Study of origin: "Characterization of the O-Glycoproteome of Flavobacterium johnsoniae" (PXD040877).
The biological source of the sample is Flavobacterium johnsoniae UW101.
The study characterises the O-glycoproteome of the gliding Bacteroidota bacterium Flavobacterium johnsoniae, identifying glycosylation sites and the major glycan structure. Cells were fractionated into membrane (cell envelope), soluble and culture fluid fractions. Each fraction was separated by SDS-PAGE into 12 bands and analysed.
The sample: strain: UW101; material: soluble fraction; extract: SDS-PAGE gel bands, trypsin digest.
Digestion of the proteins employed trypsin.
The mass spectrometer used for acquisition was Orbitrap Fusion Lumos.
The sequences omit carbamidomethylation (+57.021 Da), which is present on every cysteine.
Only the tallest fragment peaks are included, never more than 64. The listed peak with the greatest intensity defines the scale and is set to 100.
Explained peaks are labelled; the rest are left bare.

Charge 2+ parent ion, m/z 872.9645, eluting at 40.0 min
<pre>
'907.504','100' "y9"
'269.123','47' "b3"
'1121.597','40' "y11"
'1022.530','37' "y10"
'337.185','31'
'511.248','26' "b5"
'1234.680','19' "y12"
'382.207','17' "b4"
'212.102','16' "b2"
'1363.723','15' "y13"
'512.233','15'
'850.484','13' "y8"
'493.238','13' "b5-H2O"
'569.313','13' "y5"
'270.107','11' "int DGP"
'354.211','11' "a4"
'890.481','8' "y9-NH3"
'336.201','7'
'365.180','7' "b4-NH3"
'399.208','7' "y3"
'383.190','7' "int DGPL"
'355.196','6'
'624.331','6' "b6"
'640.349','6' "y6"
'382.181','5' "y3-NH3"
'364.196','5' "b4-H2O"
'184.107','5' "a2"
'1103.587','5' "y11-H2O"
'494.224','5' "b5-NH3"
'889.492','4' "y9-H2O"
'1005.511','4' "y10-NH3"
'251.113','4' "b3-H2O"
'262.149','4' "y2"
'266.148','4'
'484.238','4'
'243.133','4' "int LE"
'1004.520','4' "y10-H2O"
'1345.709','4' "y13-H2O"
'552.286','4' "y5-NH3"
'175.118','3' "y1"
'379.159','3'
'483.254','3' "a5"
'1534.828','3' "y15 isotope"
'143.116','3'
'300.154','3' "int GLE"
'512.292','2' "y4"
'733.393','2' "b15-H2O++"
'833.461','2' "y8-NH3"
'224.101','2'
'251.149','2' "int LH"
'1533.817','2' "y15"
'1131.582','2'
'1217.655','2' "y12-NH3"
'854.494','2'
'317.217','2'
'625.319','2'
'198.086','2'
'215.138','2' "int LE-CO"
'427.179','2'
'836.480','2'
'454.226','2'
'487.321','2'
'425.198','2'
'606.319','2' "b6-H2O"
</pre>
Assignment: [Delta:H(2)C(2)]-ANGLEIVDGPLAGLHSR (70%)
Observed mass: 1743.914 Da